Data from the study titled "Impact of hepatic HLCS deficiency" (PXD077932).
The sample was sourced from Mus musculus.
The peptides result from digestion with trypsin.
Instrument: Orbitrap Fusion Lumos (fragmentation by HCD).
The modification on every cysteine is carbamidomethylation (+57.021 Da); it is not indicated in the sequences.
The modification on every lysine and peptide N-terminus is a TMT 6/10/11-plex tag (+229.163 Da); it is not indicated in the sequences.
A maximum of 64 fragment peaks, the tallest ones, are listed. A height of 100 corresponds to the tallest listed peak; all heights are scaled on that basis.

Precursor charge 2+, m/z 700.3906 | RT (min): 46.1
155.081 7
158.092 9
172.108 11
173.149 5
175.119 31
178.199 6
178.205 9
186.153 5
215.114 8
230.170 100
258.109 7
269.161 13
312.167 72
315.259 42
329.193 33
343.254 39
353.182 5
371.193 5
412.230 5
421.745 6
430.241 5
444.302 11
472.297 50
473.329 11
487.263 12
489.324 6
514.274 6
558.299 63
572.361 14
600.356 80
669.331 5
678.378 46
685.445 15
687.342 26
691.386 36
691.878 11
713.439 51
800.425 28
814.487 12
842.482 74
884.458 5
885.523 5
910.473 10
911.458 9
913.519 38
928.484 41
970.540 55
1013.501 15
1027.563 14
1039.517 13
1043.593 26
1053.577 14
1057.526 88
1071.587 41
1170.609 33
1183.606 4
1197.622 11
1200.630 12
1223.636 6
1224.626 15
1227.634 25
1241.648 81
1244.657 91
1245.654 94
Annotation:
175.119  y1 +R
329.193  y3 +PG
430.241  y4 +T
487.263  y5 +G
558.299  y6 +A
687.342  y7 +E
800.425  y8 +I
928.484  y9 +Q
1057.526  y10 +E
343.254  b1 +I
472.297  b2 +E
600.356  b3 +Q
713.439  b4 +I
842.482  b5 +E
913.519  b6 +A
970.540  b7 +G
1071.587  b8 +T
158.092  y1-NH3
215.114  y2-NH3
312.167  y3-NH3
412.230  y4-H2O
669.331  y7-H2O
910.473  y9-H2O
911.458  y9-NH3
1039.517  y10-H2O
1053.577  b8-H2O
315.259  a1
444.302  a2
572.361  a3
685.445  a4
814.487  a5
885.523  a6
1043.593  a8
691.386  parent-H2O^2+
691.878  parent-NH3^2+
155.081  internal PG
258.109  internal EQ
353.182  internal EQI-H2O
371.193  internal EQI
230.170  cleaved tag
Leading candidate: IEQIEAGTPGR, confident, 99%
PTMs: only the fixed ones
Elemental formula: C57[13C]4H103N16[15N]O20
Calculated mass: 1398.7670 Da
Precursor mass error: -0.2 ppm
Bonds covered: 9 of 10
Neutral mass: 1398.767 Da
Residues the ladder does not order: P9-G10